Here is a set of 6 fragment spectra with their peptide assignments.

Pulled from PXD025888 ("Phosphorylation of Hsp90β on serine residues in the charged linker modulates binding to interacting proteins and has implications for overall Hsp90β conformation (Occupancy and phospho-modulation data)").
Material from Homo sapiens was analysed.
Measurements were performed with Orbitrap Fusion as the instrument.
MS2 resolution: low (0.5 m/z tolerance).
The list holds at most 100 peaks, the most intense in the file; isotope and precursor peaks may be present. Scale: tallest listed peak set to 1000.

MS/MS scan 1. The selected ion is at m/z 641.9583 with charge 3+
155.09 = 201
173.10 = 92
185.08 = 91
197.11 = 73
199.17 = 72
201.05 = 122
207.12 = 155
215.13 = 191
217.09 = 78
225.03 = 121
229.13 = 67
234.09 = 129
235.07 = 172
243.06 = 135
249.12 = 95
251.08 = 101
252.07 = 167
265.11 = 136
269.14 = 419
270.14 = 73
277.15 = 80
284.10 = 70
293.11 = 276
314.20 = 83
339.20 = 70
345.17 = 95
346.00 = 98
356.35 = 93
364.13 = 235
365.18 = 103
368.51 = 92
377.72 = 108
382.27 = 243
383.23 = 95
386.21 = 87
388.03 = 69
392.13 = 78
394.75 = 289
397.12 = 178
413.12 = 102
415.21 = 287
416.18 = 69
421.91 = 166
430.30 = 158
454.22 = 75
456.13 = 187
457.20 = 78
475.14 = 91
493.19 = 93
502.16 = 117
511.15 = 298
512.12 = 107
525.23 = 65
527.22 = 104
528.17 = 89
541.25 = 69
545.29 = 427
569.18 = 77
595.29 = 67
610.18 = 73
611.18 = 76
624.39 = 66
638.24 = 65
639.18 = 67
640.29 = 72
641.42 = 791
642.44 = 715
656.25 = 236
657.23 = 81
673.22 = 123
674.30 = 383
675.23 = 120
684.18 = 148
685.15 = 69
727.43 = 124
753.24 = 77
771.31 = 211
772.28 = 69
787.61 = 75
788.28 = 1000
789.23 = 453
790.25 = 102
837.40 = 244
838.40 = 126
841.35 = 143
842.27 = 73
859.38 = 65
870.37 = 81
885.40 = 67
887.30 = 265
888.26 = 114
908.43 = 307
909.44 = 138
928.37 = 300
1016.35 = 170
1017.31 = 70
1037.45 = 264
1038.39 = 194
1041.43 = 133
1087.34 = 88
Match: NYHSGNDVEAYEYLNK[Label:13C(6)15N(2)]
Assignment confidence: 98%
Peak assignments: [(155.09, "y(1)"), (252.07, "y(2)-17 or b(4)^2+"), (269.14, "y(2)"), (382.27, "y(3)"), (394.75, "b(7)^2+"), (397.12, "b(3)-18"), (415.21, "b(3)"), (416.18, "b(3) iso1"), (502.16, "b(4)"), (541.25, "b(5)-18"), (545.29, "y(4)"), (656.25, "b(6)-17 or y(5)-18"), (673.22, "b(6)"), (674.30, "y(5)"), (675.23, "y(5) iso1"), (788.28, "b(7)"), (789.23, "b(7) iso1"), (837.40, "y(6)"), (838.40, "y(6) iso1"), (885.40, "b(15)^2+"), (887.30, "b(8)"), (888.26, "b(8) iso1"), (908.43, "y(7)"), (909.44, "y(7) iso1"), (1016.35, "b(9)"), (1017.31, "b(9) iso1"), (1037.45, "y(8)"), (1038.39, "y(8) iso1"), (1087.34, "b(10)")]

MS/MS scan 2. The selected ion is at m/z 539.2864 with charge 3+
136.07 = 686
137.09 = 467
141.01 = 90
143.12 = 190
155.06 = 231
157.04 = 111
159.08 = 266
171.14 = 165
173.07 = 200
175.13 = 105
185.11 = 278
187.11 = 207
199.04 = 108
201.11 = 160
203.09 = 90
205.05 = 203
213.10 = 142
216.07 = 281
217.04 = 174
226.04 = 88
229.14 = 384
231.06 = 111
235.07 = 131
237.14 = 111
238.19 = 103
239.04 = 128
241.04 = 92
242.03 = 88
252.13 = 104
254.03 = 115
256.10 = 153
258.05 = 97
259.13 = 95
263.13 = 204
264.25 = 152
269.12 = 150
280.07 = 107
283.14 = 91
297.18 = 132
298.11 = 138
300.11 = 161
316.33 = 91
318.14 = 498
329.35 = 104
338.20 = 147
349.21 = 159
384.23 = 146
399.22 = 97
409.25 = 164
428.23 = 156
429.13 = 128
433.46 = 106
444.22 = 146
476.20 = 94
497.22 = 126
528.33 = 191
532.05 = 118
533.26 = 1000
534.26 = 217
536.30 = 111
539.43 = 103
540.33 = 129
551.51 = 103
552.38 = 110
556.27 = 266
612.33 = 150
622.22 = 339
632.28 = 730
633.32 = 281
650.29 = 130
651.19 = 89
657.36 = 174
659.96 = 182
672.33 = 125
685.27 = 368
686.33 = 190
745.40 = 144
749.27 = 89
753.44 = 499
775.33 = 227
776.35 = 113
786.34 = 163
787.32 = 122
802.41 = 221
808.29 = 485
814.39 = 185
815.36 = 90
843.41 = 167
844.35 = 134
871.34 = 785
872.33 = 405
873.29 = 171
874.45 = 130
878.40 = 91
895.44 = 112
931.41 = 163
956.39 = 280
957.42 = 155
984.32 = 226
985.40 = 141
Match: LR[Label:13C(6)15N(4)]EFEEGLVSQYK[Label:13C(6)15N(2)]
Assignment confidence: 99%
Peak assignments: [(136.07, "imm Y"), (155.06, "y(1)"), (252.13, "a(2)"), (263.13, "b(2)-17"), (280.07, "b(2)"), (300.11, "y(2)-18"), (318.14, "y(2)"), (409.25, "b(3)"), (533.26, "y(4)"), (534.26, "y(4) iso1"), (556.27, "b(4)"), (632.28, "y(5)"), (633.32, "y(5) iso1"), (685.27, "b(5)"), (686.33, "b(5) iso1"), (745.40, "y(6)"), (802.41, "y(7)"), (814.39, "b(6)"), (815.36, "b(6) iso1"), (871.34, "b(7)"), (872.33, "b(7) iso1"), (931.41, "y(8)")]

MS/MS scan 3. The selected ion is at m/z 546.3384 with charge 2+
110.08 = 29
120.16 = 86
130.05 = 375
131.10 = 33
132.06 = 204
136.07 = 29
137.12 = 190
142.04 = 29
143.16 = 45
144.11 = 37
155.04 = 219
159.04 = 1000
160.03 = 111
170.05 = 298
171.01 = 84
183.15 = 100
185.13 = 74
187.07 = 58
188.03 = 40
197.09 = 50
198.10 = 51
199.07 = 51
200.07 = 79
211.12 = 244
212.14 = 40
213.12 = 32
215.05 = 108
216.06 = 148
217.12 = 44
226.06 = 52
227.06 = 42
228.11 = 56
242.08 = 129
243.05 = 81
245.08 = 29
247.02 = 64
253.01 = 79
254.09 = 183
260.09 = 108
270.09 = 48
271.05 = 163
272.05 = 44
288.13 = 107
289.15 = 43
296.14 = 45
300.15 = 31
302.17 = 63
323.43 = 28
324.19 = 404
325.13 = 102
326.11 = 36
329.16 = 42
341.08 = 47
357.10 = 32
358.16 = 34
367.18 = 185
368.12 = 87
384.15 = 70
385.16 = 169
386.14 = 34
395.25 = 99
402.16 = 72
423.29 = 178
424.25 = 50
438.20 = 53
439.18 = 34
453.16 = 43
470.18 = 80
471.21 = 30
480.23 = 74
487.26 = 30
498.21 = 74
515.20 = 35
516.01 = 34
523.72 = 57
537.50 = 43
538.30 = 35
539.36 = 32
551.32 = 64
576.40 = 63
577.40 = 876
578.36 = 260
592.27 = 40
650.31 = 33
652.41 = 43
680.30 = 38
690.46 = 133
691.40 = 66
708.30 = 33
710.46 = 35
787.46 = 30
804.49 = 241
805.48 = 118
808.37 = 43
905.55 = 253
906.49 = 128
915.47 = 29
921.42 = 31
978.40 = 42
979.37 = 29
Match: WTNIPLLVK[Label:13C(6)15N(2)]
Assignment confidence: 99%
Peak assignments: [(137.12, "y(1)-18"), (155.04, "y(1)"), (254.09, "y(2)"), (260.09, "a(2)"), (270.09, "b(2)-18"), (271.05, "b(2)-17"), (288.13, "b(2)"), (367.18, "y(3)"), (384.15, "b(3)-18"), (385.16, "b(3)-17"), (386.14, "b(3)-17 iso1"), (402.16, "b(3)"), (480.23, "y(4)"), (487.26, "a(4)"), (498.21, "b(4)-17"), (515.20, "b(4)"), (577.40, "y(5)"), (578.36, "y(5) iso1"), (690.46, "y(6)"), (691.40, "y(6) iso1"), (708.30, "b(6)-17"), (787.46, "y(7)-17"), (804.49, "y(7)"), (805.48, "y(7) iso1"), (905.55, "y(8)"), (906.49, "y(8) iso1")]

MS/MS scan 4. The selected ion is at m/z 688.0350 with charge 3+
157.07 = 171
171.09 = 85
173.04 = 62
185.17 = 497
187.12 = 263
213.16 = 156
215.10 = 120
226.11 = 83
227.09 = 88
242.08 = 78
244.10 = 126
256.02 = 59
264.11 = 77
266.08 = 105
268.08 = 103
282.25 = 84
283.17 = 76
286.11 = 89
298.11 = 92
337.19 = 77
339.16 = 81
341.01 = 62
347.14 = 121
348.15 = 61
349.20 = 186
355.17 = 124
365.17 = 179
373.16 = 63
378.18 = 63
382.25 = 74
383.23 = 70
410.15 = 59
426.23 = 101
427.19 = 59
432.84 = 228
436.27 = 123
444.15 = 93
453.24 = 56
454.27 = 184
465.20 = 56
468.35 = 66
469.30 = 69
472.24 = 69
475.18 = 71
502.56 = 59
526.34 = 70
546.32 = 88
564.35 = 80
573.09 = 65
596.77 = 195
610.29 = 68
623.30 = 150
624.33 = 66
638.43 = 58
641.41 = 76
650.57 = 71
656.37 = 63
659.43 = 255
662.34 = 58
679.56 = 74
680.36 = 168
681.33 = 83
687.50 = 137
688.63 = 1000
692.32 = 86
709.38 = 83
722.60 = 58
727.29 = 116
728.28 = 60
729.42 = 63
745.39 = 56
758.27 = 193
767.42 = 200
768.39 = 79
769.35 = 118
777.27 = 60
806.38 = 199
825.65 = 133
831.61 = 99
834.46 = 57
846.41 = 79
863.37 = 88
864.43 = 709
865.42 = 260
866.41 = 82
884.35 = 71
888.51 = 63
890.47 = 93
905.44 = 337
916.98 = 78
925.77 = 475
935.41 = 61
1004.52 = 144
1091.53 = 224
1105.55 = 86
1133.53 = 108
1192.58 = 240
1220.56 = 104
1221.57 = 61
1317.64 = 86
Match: LVSTATTAPPSTAPSGPGSVQK[Label:13C(6)15N(2)]
Assignment confidence: 99%
Peak assignments: [(185.17, "a(2)"), (213.16, "b(2)"), (283.17, "y(2)"), (365.17, "y(3)-17"), (382.25, "y(3)"), (432.84, "y(9)^2+"), (454.27, "b(5)-18"), (468.35, "y(10)^2+"), (469.30, "y(4)"), (472.24, "b(5)"), (526.34, "y(5)"), (564.35, "b(12)^2+"), (623.30, "y(6)"), (624.33, "y(6) iso1"), (656.37, "b(7)-18"), (659.43, "y(14)^2+"), (662.34, "y(7)-18"), (680.36, "y(7)"), (681.33, "y(7) iso1"), (767.42, "y(8)"), (768.39, "y(8) iso1"), (831.61, "y(18)^2+"), (846.41, "y(9)-18"), (864.43, "y(9)"), (865.42, "y(9) iso1"), (890.47, "b(20)^2+"), (925.77, "y(20)^2+"), (935.41, "y(10)"), (1220.56, "y(13)"), (1221.57, "y(13) iso1"), (1317.64, "y(14)")]

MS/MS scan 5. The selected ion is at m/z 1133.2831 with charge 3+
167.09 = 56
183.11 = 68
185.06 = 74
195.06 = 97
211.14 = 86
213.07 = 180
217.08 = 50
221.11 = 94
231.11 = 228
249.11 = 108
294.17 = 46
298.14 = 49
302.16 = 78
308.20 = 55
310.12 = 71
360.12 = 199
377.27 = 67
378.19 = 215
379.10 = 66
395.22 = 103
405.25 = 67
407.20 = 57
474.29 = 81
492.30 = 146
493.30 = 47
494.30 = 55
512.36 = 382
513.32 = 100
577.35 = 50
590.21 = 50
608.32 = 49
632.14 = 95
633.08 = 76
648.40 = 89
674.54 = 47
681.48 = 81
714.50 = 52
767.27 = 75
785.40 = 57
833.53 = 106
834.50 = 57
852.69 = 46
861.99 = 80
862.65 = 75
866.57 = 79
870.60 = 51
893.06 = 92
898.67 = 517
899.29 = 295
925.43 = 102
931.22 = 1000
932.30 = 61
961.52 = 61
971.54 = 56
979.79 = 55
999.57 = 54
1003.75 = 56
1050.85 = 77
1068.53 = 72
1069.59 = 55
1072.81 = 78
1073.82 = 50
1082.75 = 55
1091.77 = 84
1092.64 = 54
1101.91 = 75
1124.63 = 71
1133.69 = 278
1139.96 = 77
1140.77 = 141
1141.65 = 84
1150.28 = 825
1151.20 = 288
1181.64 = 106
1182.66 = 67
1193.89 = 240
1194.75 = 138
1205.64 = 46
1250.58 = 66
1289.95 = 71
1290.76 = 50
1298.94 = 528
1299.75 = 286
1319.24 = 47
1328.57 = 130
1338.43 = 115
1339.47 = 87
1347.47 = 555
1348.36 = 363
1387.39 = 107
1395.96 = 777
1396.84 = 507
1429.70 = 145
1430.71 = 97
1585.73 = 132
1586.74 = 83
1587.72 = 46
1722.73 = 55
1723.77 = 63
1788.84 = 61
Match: FTFPDPPPLSPPVLGLHGVTFGYQGQK[Label:13C(6)15N(2)]PLFK[Label:13C(6)15N(2)]
Assignment confidence: 99%
Peak assignments: [(221.11, "a(2)"), (249.11, "b(2)"), (302.16, "y(2)"), (494.30, "y(4)-18"), (512.36, "y(4)"), (513.32, "y(4) iso1"), (590.21, "b(5)-18"), (648.40, "y(5)"), (833.53, "y(7)"), (834.50, "y(7) iso1"), (861.99, "y(15)^2+"), (898.67, "y(25)^3+"), (899.29, "b(8)"), (931.22, "y(26)^3+"), (961.52, "y(8)"), (1003.75, "y(18)^2+"), (1124.63, "y(9)"), (1150.28, "y(21)^2+"), (1181.64, "y(10)"), (1182.66, "y(10) iso1"), (1193.89, "y(22)^2+"), (1298.94, "y(24)^2+"), (1328.57, "y(11)"), (1347.47, "y(25)^2+"), (1395.96, "y(26)^2+"), (1429.70, "y(12)"), (1430.71, "y(12) iso1"), (1585.73, "y(14)"), (1586.74, "y(14) iso1"), (1722.73, "y(15)"), (1723.77, "y(15) iso1")]

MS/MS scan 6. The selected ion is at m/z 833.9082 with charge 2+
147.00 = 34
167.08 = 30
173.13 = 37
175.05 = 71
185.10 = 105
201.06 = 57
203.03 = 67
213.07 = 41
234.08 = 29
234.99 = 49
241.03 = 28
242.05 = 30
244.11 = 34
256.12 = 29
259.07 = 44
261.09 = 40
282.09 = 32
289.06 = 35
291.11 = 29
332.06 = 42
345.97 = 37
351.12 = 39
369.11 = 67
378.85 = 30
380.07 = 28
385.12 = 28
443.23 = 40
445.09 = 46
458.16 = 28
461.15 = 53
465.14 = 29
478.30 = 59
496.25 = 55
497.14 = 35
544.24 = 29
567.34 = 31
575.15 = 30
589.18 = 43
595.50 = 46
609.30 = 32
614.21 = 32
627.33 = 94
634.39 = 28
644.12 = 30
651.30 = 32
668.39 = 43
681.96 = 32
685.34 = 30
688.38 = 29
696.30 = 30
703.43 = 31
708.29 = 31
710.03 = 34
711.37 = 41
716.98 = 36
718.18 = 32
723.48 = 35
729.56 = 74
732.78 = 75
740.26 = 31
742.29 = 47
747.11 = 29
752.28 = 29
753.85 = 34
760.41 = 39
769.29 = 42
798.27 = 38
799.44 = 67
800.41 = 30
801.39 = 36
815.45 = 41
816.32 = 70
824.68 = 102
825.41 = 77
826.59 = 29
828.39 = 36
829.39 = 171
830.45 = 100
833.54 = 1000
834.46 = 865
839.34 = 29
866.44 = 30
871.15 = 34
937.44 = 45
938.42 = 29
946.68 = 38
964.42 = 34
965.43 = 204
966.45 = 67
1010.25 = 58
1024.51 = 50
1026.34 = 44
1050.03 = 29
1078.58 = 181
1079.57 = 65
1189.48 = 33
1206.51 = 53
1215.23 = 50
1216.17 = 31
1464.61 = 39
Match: AMEEQLK[Label:13C(6)15N(2)]SDEELAR[Label:13C(6)15N(4)]
Assignment confidence: 99%
Peak assignments: [(167.08, "y(1)-18"), (175.05, "a(2)"), (185.10, "y(1)"), (203.03, "b(2)"), (256.12, "y(2)"), (332.06, "b(3)"), (369.11, "y(3)"), (443.23, "b(4)-18"), (461.15, "b(4)"), (589.18, "b(5)"), (609.30, "y(5)-18"), (627.33, "y(5)"), (668.39, "y(11)^2+"), (685.34, "b(6)-17"), (732.78, "y(12)^2+"), (742.29, "y(6)"), (824.68, "precursor-18^2+"), (829.39, "y(7)"), (830.45, "y(7) iso1"), (965.43, "y(8)"), (966.45, "y(8) iso1"), (1078.58, "y(9)"), (1079.57, "y(9) iso1"), (1206.51, "y(10)")]